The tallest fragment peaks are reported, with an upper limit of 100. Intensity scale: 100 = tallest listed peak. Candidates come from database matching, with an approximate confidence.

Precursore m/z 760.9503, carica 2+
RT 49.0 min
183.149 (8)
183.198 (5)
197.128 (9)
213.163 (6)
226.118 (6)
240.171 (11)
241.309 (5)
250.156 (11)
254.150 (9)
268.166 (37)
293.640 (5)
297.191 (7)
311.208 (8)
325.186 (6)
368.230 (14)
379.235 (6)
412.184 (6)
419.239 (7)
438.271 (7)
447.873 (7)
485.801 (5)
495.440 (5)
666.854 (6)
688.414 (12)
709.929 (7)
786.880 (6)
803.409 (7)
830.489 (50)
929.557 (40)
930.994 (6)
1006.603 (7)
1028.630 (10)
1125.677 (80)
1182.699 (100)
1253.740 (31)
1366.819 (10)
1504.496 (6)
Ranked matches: {"GPLAGPVVAAAVVFPR": "very high, 99%"}
Modifications: none | Formula: C72H117N19O17 | Monoisotopic mass: 1519.8875 Da | Cleavages seen: 9 of 15 | Order not fixed by the main ion series: G1-P2, A11-V13, F14-R16
Ion assignments: [(419.239, "y3"), (688.414, "y6"), (830.489, "y8"), (929.557, "y9"), (1028.630, "y10"), (1125.677, "y11"), (1182.699, "y12"), (1253.740, "y13"), (1366.819, "y14"), (268.166, "b3"), (250.156, "b3-H2O"), (240.171, "a3"), (197.128, "int. PV"), (226.118, "int. AGP"), (254.150, "int. GPV"), (325.186, "int. AGPV"), (438.271, "int. PVVAA")]

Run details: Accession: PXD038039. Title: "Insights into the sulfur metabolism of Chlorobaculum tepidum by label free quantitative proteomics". Biological source: Chlorobaculum tepidum TLS. Sample details: material: extracellular sulfur globules; time: 40 hours post incubation. The protease here was trypsin. Fragmentation used: HCD.